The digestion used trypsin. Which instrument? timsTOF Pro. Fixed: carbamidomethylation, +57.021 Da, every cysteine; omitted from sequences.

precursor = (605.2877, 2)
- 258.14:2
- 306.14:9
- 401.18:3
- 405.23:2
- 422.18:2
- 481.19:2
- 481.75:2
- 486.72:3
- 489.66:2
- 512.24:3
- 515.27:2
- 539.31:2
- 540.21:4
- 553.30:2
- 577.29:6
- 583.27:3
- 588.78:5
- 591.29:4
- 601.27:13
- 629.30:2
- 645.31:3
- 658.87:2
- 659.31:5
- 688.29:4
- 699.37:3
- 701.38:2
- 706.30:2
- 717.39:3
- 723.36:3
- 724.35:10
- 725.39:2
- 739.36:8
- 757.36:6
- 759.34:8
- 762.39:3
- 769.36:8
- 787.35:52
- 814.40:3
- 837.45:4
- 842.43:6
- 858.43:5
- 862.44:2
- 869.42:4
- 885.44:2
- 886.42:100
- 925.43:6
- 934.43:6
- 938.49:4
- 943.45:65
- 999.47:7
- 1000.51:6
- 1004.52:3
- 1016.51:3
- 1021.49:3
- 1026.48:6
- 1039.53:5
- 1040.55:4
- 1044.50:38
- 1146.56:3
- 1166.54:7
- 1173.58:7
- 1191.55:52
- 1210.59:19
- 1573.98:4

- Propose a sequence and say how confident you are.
  KEVEDWVGTF
Confidence in the match: 99%

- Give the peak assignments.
  b2	258.14
y3-H2O	306.14
internal-DWV	401.18
b5-H2O	583.27
y5-H2O	591.29
b5	601.27
y6-H2O	706.30
b6-H2O	769.36
b6	787.35
b7-NH3	869.42
b7	886.42
b8-H2O	925.43
y8-H2O	934.43
b8	943.45
b9-H2O	1026.48
b9	1044.50